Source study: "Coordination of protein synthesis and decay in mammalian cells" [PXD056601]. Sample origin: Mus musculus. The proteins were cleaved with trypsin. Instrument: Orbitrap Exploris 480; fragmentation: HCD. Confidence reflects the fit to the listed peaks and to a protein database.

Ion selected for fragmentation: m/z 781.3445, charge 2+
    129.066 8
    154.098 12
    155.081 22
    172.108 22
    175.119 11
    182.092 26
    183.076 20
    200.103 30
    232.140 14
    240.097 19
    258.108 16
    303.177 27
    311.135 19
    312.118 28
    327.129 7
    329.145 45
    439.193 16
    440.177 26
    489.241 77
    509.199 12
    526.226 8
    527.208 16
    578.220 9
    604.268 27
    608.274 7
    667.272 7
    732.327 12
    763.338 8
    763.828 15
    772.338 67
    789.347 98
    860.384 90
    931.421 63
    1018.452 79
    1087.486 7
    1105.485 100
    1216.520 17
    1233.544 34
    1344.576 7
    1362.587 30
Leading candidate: QAEQSSAAGQDGEAGR - 0.99
Molecular formula: C59H96N22O28
Precursor mass error: -1.3 ppm
Intensity explained: 91%
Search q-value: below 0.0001
Source protein: RNA-binding protein PNO1 (Pno1, Q9CPS7)
Species: Mus musculus
Residues the ladder does not order: Q1-A2, G12-E13
Peak identities: 175.119 [y1 +R], 232.140 [y2 +G], 303.177 [y3 +A], 489.241 [y5 +GE], 604.268 [y6 +D], 732.327 [y7 +Q], 789.347 [y8 +G], 860.384 [y9 +A], 931.421 [y10 +A], 1018.452 [y11 +S], 1105.485 [y12 +S], 1233.544 [y13 +Q], 1362.587 [y14 +E], 200.103 [b2 +QA], 329.145 [b3 +E], 1216.520 [y13-17], 608.274 [y13-18(2+)], 1344.576 [y14-18], 182.092 [b2-18], 183.076 [b2-17], 311.135 [b3-18], 312.118 [b3-17], 439.193 [b4-18], 440.177 [b4-17], 526.226 [b5-18], 527.208 [b5-17], 172.108 [a2], 772.338 [p-18(2+)], 129.066 [internal AG], 240.097 [internal EQ-18], 258.108 [internal EQ]